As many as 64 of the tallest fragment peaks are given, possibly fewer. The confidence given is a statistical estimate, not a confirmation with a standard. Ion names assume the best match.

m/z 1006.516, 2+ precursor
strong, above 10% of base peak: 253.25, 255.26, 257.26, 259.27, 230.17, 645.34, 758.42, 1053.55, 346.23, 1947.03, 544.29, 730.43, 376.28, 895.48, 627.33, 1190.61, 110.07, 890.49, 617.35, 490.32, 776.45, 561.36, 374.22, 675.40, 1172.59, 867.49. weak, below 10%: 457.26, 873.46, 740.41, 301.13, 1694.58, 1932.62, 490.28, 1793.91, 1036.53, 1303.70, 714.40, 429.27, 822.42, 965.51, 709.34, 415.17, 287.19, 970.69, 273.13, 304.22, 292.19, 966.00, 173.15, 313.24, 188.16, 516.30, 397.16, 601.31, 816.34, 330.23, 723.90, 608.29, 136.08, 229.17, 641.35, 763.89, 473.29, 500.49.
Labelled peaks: 110.07 -> immonium H | 136.08 -> immonium Y | 230.17 -> intact tag | 287.19 -> b1 | 346.23 -> a2 | 374.22 -> b2 | 376.28 -> y1 | 415.17 -> HYN internal | 457.26 -> b3-64 | 473.29 -> y2-17 | 490.32 -> y2 | 544.29 -> b4-64 | 561.36 -> y3 | 608.29 -> b4 | 645.34 -> b5-64 | 675.40 -> y4 | 709.34 -> b5 | 758.42 -> b6-64 | 776.45 -> y5 | 822.42 -> b6 | 873.46 -> y6-17 | 890.49 -> y6 | 895.48 -> b7-64 | 1036.53 -> y7-17 | 1053.55 -> y7 | 1172.59 -> y8-18 | 1190.61 -> y8 | 1303.70 -> y9
Call: [TMT6plex]-GSM[Oxidation]STIHYNTNANK[TMT6plex]
Confidence in the match: secure
Also possible: none close
Modifications: a TMT 6/10/11-plex tag on the N-terminus, oxidation on M3 and a TMT 6/10/11-plex tag on K14
Elemental formula: C79[13C]8H140N22[15N]2O28S
Calculated mass: 2011.0199 Da
Intensity explained: 44%
Bonds covered: 12 of 13
From protein: p54 protein (p54, O49927)
Position in protein: 334-347
Species: Pisum sativum
Observed mass: 2011.017 Da

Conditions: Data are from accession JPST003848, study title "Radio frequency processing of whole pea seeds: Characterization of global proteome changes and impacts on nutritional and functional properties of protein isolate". Species of origin: Lathyrus oleraceus subsp. oleraceus. Conditions of this sample: material: seed protein isolate. The digest was prepared with trypsin. The instrument in this experiment was Q Exactive.